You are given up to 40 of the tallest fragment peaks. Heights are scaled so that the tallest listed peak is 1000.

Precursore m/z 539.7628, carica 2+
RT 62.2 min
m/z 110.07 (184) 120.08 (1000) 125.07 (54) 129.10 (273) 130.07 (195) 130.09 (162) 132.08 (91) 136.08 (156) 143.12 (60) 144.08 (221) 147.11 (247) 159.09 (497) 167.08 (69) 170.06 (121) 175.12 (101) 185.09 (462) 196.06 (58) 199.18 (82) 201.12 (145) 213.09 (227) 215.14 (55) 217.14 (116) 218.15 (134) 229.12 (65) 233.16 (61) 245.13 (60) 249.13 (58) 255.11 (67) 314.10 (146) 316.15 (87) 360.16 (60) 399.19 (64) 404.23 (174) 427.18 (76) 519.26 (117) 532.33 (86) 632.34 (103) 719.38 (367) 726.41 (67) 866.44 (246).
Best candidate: DPFSLDWAK 99%
Calculated mass: 1077.5131 Da
Backbone bonds with an ion: 7 of 8
Measured neutral mass: 1077.511 Da
Stretches of unproven order: D1-P2
What each peak is:
m/z 110.07 (184)(unknown) 120.08 (1000)(imm(F)) 125.07 (54)(unknown) 129.10 (273)(y1-H2O) 130.07 (195)(unknown) 130.09 (162)(y1-NH3) 132.08 (91)(unknown) 136.08 (156)(unknown) 143.12 (60)(unknown) 144.08 (221)(unknown) 147.11 (247)(y1) 159.09 (497)(imm(W)) 167.08 (69)(unknown) 170.06 (121)(unknown) 175.12 (101)(unknown) 185.09 (462)(a2) 196.06 (58)(unknown) 199.18 (82)(unknown) 201.12 (145)(y2-NH3) 213.09 (227)(b2) 215.14 (55)(unknown) 217.14 (116)(internal-PF-CO) 218.15 (134)(y2) 229.12 (65)(internal-LD) 233.16 (61)(unknown) 245.13 (60)(internal-PF) 249.13 (58)(unknown) 255.11 (67)(unknown) 314.10 (146)(unknown) 316.15 (87)(internal-SLD) 360.16 (60)(b3) 399.19 (64)(unknown) 404.23 (174)(y3) 427.18 (76)(unknown) 519.26 (117)(y4) 532.33 (86)(unknown) 632.34 (103)(y5) 719.38 (367)(y6) 726.41 (67)(unknown) 866.44 (246)(y7).

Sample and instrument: The protease here was trypsin. The spectra were recorded with HCD fragmentation.